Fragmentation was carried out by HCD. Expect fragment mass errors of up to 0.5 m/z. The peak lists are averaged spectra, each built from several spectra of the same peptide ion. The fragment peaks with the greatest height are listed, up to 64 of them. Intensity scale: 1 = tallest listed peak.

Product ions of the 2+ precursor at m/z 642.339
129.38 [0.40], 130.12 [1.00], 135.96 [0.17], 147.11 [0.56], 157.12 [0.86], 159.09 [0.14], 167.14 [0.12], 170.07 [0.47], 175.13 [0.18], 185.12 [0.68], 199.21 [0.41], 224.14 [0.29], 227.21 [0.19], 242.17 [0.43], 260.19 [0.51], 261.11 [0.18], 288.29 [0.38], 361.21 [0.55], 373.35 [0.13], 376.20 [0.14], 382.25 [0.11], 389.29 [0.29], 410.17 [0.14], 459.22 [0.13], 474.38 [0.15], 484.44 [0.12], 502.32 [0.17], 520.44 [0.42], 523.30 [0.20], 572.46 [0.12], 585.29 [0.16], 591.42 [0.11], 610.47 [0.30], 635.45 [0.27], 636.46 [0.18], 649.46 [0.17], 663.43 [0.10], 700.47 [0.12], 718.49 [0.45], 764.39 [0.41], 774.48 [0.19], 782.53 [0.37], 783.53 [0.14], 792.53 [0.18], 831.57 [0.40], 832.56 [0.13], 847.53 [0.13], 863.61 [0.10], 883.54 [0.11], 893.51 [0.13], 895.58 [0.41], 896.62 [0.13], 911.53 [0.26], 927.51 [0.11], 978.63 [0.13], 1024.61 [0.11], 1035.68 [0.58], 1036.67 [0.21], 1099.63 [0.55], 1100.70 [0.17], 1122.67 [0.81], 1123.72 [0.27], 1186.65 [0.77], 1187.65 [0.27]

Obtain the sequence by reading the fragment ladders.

The neutral mass is 1282.663 Da for the 2+ precursor at m/z 642.339.

Stepping through the y ions from the C-terminus, beginning from water plus a proton (19.018):
y1 147.11: +128.09 = K/Q
y2 260.19: +113.08 = L/I
y3 373.35: +113.16 = L/I
y4 520.44: +147.09 = F
y5 635.45: +115.01 = D
y6 782.53: +147.08 = possibly F, or M(+15.99)
y7 895.58: +113.05 = L/I
y9 1099.63: +204.05 = possibly C + T, or F + G, or G + M(+15.99)
y10 1186.65: +87.02 = S
Taking the last y ion from MH+ leaves 97.02 = P

b ions in order from the N-terminus, measured from a proton (1.007):
b2 185.12: +184.11 = possibly A + L/I, or P + S
b3 242.17: +57.05 = G
b4 389.29: +147.12 = F
b5 502.32: +113.03 = L/I
b6 649.46: +147.14 = possibly F, or M(+15.99)
b7 764.39: +114.93 = D
b8 911.53: +147.14 = F
Last b ion to whole peptide (MH+, less water): 354.13 = an open gap

Together the steps give PSGFL<147.14>DFLL(K/Q), with each open stretch written as its mass. L = Leu or Ile.

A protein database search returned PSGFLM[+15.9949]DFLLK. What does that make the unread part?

147.14: M[+15.9949], 147.035 by calculation
Its calculated mass is 1282.663 Da, and the precursor gives 1282.663.

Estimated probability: 99%
Labelled peaks: 130.12 is y1-NH3; 157.12 is a2; 1186.65 is y10; 185.12 is b2; 147.11 is y1; 361.21 is a4; 1099.63 is y9; 260.19 is y2; 242.17 is b3; 520.44 is y4; 895.58 is y7; 764.39 is b7; 782.53 is y6; 389.29 is b4; 224.14 is b3-H2O; 635.45 is y5; 1187.65 is y10 13C; 911.53 is b8; 502.32 is b5; 1100.70 is y9 13C; 649.46 is b6; 474.38 is a5; 783.53 is y6 13C; 373.35 is y3; 896.62 is y7 13C; 893.51 is b8-H2O; 167.14 is b2-H2O; 1024.61 is b9 or y8-H2O